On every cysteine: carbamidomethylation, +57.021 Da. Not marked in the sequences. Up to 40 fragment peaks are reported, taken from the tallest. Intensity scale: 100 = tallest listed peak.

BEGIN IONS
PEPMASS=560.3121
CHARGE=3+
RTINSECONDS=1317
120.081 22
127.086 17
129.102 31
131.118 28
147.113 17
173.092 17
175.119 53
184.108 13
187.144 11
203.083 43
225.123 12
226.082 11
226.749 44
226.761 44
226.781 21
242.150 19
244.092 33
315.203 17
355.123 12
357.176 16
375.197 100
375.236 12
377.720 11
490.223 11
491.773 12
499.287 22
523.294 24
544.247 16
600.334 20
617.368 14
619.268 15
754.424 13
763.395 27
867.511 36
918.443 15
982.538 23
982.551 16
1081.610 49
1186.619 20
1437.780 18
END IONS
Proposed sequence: IQNEIVDLHNSLRK
Confidence: almost certain
Other possibilities: none
Elemental formula: C72H123N23O23
Error: -1.0 ppm
Explained intensity: 30%
Bond coverage: 7 of 13
Observed mass: 1677.914 Da
Cleavage: one end was not made by the enzyme
Annotated peaks:
129.10 → y1-H2O+
147.11 → y1+
225.12 → b2-NH3+
242.15 → b2+
357.18 → int NEI
377.72 → y6++
491.77 → y8++
600.33 → y5-NH3+
617.37 → y5+
754.42 → y6+
867.51 → y7+
982.54 → y8+
1081.61 → y9+
1437.78 → y12+

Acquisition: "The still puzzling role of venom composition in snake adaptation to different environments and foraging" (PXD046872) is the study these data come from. The sample: material: venom (pooled per species); extract: in-solution tryptic digest (FASP); setting: wild-caught, Amazon rainforest. Proteins were proteolysed with trypsin. The mass spectrometer used for acquisition was Orbitrap Exploris 480.